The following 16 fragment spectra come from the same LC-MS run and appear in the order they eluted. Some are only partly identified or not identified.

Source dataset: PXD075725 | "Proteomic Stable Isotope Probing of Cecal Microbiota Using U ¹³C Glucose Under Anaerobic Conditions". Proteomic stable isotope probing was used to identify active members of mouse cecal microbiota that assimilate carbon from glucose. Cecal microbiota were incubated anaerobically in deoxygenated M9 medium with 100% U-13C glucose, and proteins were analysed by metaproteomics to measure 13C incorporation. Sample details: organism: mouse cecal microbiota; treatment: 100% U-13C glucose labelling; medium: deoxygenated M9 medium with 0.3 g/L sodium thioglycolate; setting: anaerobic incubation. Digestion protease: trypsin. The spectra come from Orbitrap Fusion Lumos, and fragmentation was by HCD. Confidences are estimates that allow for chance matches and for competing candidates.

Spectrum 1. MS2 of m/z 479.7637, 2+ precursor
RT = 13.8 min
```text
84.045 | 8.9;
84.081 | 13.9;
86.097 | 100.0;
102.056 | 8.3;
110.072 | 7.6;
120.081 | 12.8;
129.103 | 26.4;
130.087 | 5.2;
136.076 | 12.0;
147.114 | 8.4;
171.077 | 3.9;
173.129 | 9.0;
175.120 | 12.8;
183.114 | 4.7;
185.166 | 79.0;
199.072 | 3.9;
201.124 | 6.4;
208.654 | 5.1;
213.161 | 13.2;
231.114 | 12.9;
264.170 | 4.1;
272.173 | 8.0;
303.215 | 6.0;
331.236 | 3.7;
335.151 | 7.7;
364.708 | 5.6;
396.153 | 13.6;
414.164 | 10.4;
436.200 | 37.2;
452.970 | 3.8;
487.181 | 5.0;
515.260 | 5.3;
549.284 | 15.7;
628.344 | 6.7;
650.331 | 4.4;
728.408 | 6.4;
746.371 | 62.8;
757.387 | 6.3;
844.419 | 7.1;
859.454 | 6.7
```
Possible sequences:
#1 VIGQDDAIK: 99%
Calculated mass: 957.5131 Da; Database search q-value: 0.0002
Labelled peaks:
147.11  y1
331.24  y3
746.37  y7
859.45  y8
213.16  b2
129.10  y1-H2O
130.09  y1-NH3
185.17  a2
84.05  imm Q-NH3
84.08  imm K-NH3
86.10  imm L/I

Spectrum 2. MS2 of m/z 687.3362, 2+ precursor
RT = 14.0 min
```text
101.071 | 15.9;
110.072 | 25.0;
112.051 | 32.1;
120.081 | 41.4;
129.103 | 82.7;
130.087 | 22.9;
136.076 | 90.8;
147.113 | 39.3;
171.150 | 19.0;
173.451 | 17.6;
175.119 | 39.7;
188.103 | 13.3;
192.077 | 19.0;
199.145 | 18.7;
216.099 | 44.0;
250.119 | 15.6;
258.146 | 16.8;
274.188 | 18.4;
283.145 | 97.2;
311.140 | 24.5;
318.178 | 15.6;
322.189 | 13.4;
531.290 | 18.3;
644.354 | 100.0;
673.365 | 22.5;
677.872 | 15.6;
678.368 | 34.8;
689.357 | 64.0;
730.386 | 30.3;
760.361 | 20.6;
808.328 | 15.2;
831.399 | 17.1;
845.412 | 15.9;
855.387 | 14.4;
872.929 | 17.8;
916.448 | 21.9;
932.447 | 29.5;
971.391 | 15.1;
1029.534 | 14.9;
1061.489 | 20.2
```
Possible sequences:
#1 NTELNEGQGLGNK: 99%
Calculated mass: 1372.6583 Da; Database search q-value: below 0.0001
Labelled peaks:
147.11  y1
318.18  y3
673.37  y7
916.45  y9
1029.53  y10
216.10  b2
129.10  y1-H2O
130.09  y1-NH3
188.10  a2
101.07  imm Q

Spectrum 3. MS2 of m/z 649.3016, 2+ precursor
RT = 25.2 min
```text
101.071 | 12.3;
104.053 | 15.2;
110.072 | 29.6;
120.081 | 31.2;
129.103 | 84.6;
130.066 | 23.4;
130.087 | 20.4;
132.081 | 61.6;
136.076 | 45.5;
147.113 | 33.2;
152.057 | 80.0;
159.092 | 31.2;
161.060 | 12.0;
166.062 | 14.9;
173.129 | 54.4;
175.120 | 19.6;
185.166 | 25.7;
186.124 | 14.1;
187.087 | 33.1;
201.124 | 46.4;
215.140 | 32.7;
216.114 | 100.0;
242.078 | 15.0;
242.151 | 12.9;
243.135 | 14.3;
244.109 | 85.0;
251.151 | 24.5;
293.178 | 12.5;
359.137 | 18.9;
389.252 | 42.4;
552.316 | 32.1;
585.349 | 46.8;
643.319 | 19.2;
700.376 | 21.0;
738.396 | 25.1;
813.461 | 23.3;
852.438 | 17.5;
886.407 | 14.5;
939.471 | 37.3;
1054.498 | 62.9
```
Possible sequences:
#1 GWDSNWYGGKK: 99%
Calculated mass: 1296.5887 Da; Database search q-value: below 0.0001
Labelled peaks:
147.11  y1
389.25  y4
552.32  y5
738.40  y6
852.44  y7
939.47  y8
1054.50  y9
244.11  b2
359.14  b3
129.10  y1-H2O
130.09  y1-NH3
216.11  a2
186.12  internal GK
136.08  imm Y
159.09  imm W

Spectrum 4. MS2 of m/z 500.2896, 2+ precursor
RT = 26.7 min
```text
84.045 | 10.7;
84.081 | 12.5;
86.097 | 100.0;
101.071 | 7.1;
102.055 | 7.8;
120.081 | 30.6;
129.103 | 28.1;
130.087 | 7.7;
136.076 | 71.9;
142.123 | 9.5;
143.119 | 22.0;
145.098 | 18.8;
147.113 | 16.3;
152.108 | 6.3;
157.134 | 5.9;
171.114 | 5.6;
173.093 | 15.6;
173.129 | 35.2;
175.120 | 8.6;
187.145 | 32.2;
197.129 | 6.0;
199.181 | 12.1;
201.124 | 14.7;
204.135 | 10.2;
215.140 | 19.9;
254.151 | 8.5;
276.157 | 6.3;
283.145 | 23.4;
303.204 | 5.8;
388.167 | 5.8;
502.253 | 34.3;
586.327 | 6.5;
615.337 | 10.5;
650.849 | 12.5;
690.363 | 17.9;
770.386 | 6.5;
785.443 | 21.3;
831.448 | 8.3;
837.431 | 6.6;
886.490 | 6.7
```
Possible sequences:
#1 LTGIIPEEK: 99%
Calculated mass: 998.5648 Da; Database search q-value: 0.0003
Labelled peaks:
147.11  y1
276.16  y2
502.25  y4
615.34  y5
785.44  y7
886.49  y8
215.14  b2
129.10  y1-H2O
130.09  y1-NH3
197.13  b2-H2O
254.15  b3-H2O
187.15  a2
84.05  imm E-H2O
84.08  imm K-NH3
86.10  imm L/I
102.06  imm E

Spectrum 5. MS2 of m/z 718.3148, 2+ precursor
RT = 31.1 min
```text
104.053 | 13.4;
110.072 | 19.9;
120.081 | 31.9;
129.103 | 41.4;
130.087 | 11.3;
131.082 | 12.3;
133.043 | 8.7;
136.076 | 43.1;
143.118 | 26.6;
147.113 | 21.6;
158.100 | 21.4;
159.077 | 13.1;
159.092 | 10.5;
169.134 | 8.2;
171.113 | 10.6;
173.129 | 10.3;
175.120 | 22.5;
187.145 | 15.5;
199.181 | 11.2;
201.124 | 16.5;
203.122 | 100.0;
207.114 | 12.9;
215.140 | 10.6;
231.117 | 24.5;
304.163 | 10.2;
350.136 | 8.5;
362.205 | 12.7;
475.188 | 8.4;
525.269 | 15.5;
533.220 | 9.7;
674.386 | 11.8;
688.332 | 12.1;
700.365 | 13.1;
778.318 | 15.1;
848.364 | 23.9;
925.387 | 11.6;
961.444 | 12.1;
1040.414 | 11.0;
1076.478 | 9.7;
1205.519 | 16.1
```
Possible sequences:
#1 MVEDIC(cam)YYNTK: 99%
Calculated mass: 1434.6159 Da; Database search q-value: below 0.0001
Labelled peaks:
147.11  y1
362.21  y3
525.27  y4
688.33  y5
848.36  y6
961.44  y7
1076.48  y8
1205.52  y9
231.12  b2
475.19  b4
129.10  y1-H2O
130.09  y1-NH3
203.12  a2
104.05  imm M
133.04  imm C(cam)
136.08  imm Y

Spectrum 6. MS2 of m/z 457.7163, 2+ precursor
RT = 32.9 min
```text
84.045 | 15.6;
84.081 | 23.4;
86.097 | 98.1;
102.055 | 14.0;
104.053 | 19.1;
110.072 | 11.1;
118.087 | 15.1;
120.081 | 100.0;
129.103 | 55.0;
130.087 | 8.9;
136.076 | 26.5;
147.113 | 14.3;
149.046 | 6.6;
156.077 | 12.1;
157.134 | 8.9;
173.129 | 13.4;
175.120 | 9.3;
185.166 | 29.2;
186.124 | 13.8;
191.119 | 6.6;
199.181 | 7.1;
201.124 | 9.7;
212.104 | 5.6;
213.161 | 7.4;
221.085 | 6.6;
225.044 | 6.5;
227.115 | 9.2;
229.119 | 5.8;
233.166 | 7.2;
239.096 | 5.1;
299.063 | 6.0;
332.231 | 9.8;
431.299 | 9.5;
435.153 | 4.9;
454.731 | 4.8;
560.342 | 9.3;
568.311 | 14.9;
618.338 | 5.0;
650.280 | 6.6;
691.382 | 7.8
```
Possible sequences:
#1 SKFGDDFV: 90%
Calculated mass: 913.4181 Da; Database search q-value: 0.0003
Labelled peaks:
118.09  y1
650.28  b6
84.08  imm K-NH3
120.08  imm F

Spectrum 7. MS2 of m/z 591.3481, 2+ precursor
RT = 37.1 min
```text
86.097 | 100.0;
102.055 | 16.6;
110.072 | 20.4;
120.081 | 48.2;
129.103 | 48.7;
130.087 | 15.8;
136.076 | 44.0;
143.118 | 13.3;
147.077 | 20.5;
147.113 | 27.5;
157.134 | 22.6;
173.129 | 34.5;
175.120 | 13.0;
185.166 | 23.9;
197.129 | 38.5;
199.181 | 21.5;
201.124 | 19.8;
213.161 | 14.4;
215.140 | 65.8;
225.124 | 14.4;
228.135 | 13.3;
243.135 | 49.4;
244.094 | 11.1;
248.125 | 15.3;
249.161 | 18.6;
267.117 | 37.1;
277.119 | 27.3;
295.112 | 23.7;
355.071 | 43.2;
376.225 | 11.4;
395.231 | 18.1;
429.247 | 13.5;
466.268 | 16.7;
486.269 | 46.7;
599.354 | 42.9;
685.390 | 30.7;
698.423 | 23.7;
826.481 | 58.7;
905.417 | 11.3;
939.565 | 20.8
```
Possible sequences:
#1 ELIGAVIGPQGK: 99%
Calculated mass: 1180.6816 Da; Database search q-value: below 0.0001
Labelled peaks:
147.11  y1
429.25  y4
486.27  y5
599.35  y6
698.42  y7
826.48  y9
939.57  y10
243.14  b2
129.10  y1-H2O
130.09  y1-NH3
225.12  b2-H2O
395.23  b4-H2O
466.27  b5-H2O
102.06  a1
215.14  a2
185.17  internal VI-CO
213.16  internal VI
228.14  internal GAV
86.10  imm L/I

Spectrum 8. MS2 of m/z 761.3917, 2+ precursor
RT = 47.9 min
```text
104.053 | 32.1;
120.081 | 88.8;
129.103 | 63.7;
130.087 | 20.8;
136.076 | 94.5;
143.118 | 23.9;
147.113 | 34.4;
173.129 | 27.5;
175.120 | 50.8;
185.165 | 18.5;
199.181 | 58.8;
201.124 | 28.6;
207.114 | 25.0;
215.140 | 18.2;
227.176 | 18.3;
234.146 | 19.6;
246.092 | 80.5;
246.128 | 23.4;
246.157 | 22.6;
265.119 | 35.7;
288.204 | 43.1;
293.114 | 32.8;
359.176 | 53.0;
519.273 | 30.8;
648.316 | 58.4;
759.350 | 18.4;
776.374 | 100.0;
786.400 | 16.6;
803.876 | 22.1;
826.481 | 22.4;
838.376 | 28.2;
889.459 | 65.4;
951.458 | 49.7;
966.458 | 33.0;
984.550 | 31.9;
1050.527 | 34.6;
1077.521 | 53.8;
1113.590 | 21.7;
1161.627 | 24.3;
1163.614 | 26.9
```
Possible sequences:
#1 MNILVLNC(cam)GSSSVK: 90%
Calculated mass: 1520.7691 Da; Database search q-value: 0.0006
Labelled peaks:
147.11  y1
838.38  y8
951.46  y9
1050.53  y10
1163.61  y11
246.09  b2
359.18  b3
129.10  y1-H2O
130.09  y1-NH3
104.05  imm M

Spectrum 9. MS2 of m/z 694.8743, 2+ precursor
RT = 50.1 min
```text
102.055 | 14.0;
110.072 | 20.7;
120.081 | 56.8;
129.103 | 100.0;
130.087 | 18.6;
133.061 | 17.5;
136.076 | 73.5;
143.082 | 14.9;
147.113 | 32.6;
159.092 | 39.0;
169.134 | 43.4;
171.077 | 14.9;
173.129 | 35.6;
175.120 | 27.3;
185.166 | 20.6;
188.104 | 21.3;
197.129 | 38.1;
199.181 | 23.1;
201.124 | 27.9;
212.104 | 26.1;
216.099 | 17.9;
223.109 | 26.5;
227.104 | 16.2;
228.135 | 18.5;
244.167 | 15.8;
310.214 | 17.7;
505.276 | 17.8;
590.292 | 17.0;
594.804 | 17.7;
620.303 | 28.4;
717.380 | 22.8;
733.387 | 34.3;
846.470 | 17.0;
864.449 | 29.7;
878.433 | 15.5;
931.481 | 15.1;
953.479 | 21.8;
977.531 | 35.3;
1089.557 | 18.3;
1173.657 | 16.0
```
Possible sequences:
#1 NTPVLFGEADVVK: 90%
Calculated mass: 1387.7347 Da; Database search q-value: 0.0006
Labelled peaks:
147.11  y1
717.38  y7
864.45  y8
977.53  y9
1173.66  y11
216.10  b2
129.10  y1-H2O
130.09  y1-NH3
188.10  a2
310.21  internal PVL
102.06  imm E
120.08  imm F

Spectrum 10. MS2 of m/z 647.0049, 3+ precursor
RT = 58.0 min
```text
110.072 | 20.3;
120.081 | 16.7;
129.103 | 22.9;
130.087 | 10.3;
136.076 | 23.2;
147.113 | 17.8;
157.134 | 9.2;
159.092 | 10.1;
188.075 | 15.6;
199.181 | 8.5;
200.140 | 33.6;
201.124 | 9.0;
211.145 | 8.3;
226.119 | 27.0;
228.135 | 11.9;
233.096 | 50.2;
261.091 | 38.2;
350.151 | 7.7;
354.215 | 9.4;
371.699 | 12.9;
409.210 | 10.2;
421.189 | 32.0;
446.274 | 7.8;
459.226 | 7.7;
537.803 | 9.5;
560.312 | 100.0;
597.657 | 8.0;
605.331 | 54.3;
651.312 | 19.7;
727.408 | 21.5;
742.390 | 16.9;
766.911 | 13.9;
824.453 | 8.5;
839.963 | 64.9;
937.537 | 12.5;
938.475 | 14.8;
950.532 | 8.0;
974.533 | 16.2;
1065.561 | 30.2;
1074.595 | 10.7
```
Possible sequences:
#1 MEPQKLDELLHPVFDK: 90%
Calculated mass: 1937.9921 Da; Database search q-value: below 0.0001
Labelled peaks:
147.11  y1
409.21  y3
605.33  y5
742.39  y6
371.70  y6++
727.41  y12++
839.96  y14++
560.31  y14+++
261.09  b2
129.10  y1-H2O
130.09  y1-NH3
233.10  a2
226.12  internal PQ
354.22  internal PQK
459.23  internal PVFD
110.07  imm H
120.08  imm F

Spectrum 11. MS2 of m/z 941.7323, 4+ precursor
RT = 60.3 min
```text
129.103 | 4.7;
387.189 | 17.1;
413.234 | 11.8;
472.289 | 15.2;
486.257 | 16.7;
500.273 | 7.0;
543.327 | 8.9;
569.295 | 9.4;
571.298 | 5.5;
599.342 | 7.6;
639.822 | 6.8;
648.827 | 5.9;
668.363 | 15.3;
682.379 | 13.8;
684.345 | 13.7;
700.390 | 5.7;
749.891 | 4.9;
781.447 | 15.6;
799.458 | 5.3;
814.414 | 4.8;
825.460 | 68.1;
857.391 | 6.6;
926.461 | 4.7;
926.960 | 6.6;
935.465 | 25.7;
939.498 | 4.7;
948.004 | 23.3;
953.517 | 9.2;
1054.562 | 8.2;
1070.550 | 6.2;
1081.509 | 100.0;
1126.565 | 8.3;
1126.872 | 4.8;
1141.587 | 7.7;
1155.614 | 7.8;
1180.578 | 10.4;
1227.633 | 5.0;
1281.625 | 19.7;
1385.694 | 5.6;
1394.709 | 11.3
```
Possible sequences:
#1 EIEDRPVTSVTSALEGNAPGVQVTSATTQPGQAPSIR: 90%
Calculated mass: 3762.9024 Da; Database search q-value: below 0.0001
Labelled peaks:
472.29  y4
543.33  y5
825.46  y8
413.23  y8++
953.52  y9
1054.56  y10
1155.61  y11
948.00  y19++
1227.63  b11
1385.69  b13
749.89  b14++
814.41  b15++
935.47  b18++
939.50  y19-NH3++
648.83  b12-H2O++
684.35  b13-H2O++
926.46  b18-H2O++
926.96  b18-NH3++

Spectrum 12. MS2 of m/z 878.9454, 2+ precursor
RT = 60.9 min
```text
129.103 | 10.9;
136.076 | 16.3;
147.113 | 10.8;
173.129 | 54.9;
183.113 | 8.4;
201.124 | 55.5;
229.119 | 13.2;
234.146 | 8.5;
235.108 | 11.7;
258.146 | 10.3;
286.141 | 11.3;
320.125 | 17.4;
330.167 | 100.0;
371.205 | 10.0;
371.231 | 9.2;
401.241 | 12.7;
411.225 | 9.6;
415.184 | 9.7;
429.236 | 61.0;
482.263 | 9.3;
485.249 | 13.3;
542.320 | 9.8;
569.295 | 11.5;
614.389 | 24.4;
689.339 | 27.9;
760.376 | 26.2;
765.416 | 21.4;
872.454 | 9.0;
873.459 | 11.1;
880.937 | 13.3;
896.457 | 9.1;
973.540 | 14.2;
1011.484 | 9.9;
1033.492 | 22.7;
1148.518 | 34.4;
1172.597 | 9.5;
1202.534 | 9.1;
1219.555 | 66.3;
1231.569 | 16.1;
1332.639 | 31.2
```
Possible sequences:
#1 DFGYTSIMEVPKIEK: 90%
Calculated mass: 1755.8753 Da; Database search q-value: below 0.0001
Labelled peaks:
147.11  y1
614.39  y5
973.54  y8
320.13  b3
129.10  y1-H2O
258.15  y2-H2O
371.23  y3-H2O
235.11  a2
136.08  imm Y

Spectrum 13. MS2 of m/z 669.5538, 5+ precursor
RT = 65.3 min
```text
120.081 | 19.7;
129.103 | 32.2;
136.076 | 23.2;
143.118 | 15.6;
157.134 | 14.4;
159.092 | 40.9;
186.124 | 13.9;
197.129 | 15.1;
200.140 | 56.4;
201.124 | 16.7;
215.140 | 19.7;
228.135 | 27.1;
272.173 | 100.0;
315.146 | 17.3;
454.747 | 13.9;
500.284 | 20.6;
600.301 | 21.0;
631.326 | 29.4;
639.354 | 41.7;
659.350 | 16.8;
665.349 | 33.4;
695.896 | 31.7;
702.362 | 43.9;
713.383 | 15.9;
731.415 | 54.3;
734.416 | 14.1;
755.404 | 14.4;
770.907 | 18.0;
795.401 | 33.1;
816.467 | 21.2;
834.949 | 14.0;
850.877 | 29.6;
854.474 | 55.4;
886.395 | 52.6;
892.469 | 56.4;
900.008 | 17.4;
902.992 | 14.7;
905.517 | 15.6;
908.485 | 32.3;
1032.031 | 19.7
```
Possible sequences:
#1 TARPDLTVWQISGDGDGLAIGGNHFIHALRR: 90%
Calculated mass: 3342.7334 Da; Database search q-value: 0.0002
Labelled peaks:
639.35  y11++
695.90  y12++
731.42  y13++
816.47  y15++
659.35  y19+++
1032.03  y20++
755.40  b7
854.47  b8
713.38  b13++
228.14  internal IGG
500.28  internal LTVW
120.08  imm F
159.09  imm W

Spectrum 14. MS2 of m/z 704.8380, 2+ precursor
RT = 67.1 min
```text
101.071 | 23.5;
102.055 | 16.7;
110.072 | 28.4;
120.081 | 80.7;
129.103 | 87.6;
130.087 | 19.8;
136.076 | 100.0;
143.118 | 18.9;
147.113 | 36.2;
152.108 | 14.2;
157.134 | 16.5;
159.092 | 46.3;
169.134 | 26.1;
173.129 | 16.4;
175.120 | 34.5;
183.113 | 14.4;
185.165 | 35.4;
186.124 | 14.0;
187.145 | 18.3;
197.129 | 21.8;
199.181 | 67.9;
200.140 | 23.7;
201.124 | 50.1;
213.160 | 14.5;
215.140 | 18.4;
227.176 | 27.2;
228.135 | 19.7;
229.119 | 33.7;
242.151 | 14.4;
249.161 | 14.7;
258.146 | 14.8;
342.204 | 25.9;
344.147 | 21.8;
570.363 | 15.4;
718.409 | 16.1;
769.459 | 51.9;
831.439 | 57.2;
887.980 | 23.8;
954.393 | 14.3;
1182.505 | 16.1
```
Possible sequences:
#1 LLDIDLDDSMMK: 90%
Calculated mass: 1407.6626 Da; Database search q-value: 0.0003
Labelled peaks:
147.11  y1
954.39  y8
1182.51  y10
227.18  b2
342.20  b3
129.10  y1-H2O
130.09  y1-NH3
199.18  a2

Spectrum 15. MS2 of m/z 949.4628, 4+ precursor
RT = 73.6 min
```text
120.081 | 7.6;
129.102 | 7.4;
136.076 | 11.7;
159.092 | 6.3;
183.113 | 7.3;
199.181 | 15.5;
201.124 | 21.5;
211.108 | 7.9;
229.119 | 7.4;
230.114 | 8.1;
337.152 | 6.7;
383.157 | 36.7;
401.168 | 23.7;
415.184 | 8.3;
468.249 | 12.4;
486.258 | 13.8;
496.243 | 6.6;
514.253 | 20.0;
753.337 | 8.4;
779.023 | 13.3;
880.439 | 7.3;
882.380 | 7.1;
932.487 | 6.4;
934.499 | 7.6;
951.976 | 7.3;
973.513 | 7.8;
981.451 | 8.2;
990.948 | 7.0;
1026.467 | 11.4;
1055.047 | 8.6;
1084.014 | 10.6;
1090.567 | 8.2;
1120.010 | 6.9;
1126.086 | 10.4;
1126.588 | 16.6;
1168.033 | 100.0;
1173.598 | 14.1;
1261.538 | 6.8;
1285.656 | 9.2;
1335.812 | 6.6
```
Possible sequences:
#1 LITQLFGEHMYISNATGC(cam)SSIWGGPAATSPYTVHK: 60%
Labelled peaks:
932.49  y8
1285.66  y13
129.10  y1-H2O
199.18  a2
120.08  imm F
136.08  imm Y
159.09  imm W

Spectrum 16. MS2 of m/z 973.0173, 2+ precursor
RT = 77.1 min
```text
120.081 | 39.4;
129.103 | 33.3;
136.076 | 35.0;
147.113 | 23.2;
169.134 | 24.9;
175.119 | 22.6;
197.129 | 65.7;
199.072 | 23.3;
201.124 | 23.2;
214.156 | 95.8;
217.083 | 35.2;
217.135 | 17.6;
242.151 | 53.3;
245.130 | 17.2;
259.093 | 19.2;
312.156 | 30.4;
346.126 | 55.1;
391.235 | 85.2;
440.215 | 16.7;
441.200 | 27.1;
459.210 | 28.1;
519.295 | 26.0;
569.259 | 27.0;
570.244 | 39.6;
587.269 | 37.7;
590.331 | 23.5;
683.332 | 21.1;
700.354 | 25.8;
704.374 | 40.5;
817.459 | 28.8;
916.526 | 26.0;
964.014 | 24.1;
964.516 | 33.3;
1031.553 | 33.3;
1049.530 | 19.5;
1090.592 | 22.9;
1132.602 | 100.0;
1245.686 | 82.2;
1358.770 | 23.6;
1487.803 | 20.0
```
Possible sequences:
#1 QISEEIITDVINAGAPFK: 99%
Calculated mass: 1944.0204 Da; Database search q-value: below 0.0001
Labelled peaks:
147.11  y1
391.24  y3
519.30  y5
590.33  y6
704.37  y7
817.46  y8
916.53  y9
1031.55  y10
1132.60  y11
1245.69  y12
1358.77  y13
1487.80  y14
242.15  b2
587.27  b5
700.35  b6
129.10  y1-H2O
312.16  b3-NH3
440.22  b4-H2O
441.20  b4-NH3
569.26  b5-H2O
570.24  b5-NH3
683.33  b6-NH3
214.16  a2
964.01  precursor-H2O++
964.52  precursor-NH3++
199.07  internal SE-H2O
201.12  internal IS
217.08  internal SE
217.14  internal PF-CO
245.13  internal PF
259.09  internal EE
346.13  internal SEE
459.21  internal ISEE
120.08  imm F